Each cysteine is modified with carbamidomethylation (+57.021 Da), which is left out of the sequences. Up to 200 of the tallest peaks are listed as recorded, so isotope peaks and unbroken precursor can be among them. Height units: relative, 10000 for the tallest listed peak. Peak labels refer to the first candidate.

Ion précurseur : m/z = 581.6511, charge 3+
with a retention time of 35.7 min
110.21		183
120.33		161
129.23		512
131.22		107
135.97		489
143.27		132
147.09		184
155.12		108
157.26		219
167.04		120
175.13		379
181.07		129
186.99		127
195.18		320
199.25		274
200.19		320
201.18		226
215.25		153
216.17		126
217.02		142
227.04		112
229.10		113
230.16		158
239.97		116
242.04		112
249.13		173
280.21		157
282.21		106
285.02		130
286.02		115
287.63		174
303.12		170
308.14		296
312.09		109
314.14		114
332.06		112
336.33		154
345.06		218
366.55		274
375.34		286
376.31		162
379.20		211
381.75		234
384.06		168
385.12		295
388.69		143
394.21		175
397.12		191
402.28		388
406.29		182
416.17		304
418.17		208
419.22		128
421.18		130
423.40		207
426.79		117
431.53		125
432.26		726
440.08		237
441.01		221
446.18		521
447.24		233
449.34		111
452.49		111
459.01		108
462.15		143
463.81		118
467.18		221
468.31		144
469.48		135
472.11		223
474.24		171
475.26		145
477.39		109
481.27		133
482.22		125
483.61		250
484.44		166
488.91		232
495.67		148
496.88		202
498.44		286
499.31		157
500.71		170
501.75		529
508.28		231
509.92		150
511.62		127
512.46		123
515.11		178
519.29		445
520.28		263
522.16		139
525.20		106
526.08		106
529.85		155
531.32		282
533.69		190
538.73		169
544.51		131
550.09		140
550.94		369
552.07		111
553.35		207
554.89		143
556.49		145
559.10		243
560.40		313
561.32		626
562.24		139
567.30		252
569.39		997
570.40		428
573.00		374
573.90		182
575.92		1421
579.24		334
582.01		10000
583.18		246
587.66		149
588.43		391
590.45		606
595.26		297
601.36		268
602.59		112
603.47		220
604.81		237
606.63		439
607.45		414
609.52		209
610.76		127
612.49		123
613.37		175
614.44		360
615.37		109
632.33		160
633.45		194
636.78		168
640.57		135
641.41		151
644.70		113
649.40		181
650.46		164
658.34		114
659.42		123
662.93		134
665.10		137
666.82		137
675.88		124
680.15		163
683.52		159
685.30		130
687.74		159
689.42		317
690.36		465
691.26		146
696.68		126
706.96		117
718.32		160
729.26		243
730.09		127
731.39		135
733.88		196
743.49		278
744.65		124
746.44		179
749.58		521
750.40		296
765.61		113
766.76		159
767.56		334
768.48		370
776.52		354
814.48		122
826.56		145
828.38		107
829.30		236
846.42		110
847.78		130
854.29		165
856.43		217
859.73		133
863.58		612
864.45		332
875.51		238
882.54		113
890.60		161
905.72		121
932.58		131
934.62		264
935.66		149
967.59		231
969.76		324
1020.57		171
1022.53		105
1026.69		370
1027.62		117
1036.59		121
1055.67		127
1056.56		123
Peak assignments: a1 (129.23) | b2++ (135.97) | y1 (175.13) | y3 (375.34) | y8++ (432.26) | y4 (446.18) | y9++ (488.91) | b4 (498.44) | y5 (561.32) | y5 isotope (562.24) | b5 (569.39) | b5 isotope (570.40) | precursor-H2O+++ (575.92) | y13++ (680.15) | y6 (689.42) | b7 (767.56) | y8-NH3 (846.42) | y8 (863.58) | y8 isotope (864.45) | b9 (967.59)
Hits: {"RIDLAPTLSSKDAAER": 0.99}
Theoretical neutral mass: 1741.9323 Da
Matched intensity: 17%
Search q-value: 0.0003

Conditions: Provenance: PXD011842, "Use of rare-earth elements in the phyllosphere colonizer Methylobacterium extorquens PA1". This one is from Methylorubrum extorquens PA1. The sample: strain: PA1; material: bacterial cells. Digestion was done with trypsin. Mass spectrometer Orbitrap Fusion, fragmentation HCD. Fragment masses are of low resolution, good to about 0.5 m/z.